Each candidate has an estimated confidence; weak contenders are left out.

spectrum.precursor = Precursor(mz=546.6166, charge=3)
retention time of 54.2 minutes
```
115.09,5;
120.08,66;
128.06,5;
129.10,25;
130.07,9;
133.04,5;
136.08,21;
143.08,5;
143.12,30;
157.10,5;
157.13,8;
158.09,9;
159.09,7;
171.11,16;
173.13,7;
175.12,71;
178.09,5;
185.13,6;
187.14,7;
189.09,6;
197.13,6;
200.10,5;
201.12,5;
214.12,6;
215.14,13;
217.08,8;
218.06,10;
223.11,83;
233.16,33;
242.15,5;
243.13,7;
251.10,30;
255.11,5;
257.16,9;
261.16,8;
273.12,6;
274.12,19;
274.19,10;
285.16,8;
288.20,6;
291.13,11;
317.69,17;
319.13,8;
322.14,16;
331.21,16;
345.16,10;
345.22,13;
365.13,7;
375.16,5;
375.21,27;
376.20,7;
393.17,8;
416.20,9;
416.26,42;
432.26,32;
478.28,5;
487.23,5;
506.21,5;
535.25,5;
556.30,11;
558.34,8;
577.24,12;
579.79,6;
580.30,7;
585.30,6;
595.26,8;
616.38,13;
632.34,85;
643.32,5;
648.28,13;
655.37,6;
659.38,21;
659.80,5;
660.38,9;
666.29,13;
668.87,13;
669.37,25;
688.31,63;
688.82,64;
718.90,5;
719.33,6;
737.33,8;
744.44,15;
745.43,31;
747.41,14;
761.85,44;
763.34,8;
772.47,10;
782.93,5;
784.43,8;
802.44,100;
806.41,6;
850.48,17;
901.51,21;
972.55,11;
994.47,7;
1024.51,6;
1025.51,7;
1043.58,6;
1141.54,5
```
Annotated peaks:
y1+	175.12
y2+	274.19
y3+	345.22
y4+	416.26
y6+	632.34
y7+	745.43
y8+	802.44
y9+	901.51
y10+	972.55
y11+	1043.58
b2+	251.10
b3+	322.14
b4+	393.17
b6+	595.26
b7+	666.29
b8+	737.33
y1-NH3+	158.09
y2-NH3+	257.16
y8-H2O+	784.43
b4-H2O+	375.16
b5-H2O+	506.21
b6-H2O+	577.24
b7-H2O+	648.28
b8-H2O+	719.33
a2+	223.11
internal AA-CO	115.09
internal VG-CO	129.10
internal AA	143.08
internal AV-CO	143.12
internal VG	157.10
internal AV	171.11
internal LS-CO	173.13
internal SE-CO	189.09
internal LS	201.12
internal AAA	214.12
internal SE	217.08
internal AAV	242.15
internal AAM	274.12
internal AAMA	345.16
imm. Y	136.08
Ranked matches:
1. SYAAMAAAVGLSEAAVR (prob. 99%)
PTMs: none
Monoisotopic mass: 1636.8243 Da
Error: +2.2 ppm
Share of listed intensity explained: 50%
Backbone bonds with an ion: 13 of 16
Protein: Transcriptional regulatory protein (FRAAL6025, Q0RD25)
Protein's organism: Frankia alni
Precursor neutral mass: 1636.828 Da

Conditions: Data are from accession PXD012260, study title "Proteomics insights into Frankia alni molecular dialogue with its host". Derived from Frankia alni ACN14a. Experimental condition: strain: ACN14a. The proteins were cleaved with trypsin. Instrument of acquisition: Q Exactive.